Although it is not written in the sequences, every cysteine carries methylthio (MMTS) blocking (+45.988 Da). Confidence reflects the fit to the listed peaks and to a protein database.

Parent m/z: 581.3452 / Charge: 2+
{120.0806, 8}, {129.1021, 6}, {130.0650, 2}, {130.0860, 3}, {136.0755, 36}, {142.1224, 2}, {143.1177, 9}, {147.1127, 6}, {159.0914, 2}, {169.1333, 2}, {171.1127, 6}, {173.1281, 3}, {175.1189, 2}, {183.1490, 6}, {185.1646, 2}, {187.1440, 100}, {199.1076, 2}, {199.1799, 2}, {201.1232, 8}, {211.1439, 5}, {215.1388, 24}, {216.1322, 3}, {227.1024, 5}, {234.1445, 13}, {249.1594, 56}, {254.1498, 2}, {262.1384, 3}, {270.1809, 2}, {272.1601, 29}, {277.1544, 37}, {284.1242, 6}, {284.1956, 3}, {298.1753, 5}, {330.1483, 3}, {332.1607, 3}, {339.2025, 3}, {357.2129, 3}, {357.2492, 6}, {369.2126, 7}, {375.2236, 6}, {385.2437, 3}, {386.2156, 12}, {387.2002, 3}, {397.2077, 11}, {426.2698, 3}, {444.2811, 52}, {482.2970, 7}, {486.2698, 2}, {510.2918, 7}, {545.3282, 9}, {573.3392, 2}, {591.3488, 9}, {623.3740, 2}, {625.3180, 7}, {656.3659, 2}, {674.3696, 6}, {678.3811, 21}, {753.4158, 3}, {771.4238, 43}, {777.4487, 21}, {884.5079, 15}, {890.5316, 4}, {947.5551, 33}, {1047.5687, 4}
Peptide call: TLGLVSFPISK - 99%
Elemental formula: C55H92N12O15
Mass error: -4.0 ppm
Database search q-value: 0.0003
Species: Marchantia polymorpha
Annotated peaks:
m/z 120.0806: immonium F
m/z 129.1021: y_1-H2O
m/z 130.0860: y_1-NH3
m/z 143.1177: int LG-CO
m/z 147.1127: y_1
m/z 171.1127: int LG
m/z 173.1281: int IS-CO
m/z 183.1490: int PI-CO
m/z 187.1440: a_2
m/z 201.1232: int IS
m/z 211.1439: int PI
m/z 215.1388: b_2
m/z 216.1322: y_2-H2O
m/z 234.1445: y_2
m/z 254.1498: b_3-H2O
m/z 270.1809: int GLV
m/z 272.1601: b_3
m/z 284.1956: int LGL
m/z 298.1753: int PIS
m/z 332.1607: int SFP
m/z 357.2129: int GLVS
m/z 357.2492: a_4
m/z 385.2437: b_4
m/z 426.2698: y_4-H2O
m/z 444.2811: y_4
m/z 573.3392: y_5-H2O
m/z 591.3488: y_5
m/z 678.3811: y_6
m/z 777.4487: y_7
m/z 890.5316: y_8
m/z 947.5551: y_9
Probable co-eluting peptide: IYLPEGLLDK (2+), giving y_2 262.1384, b_2 277.1544, y_3 375.2236, y_5 545.3282, y_6 674.3696, y_7 771.4238, y_8 884.5079, y_9 1047.5687

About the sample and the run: The analysed material came from Marchantia polymorpha. Proteolytic enzyme: trypsin. Acquired on Orbitrap Exploris 480 with HCD.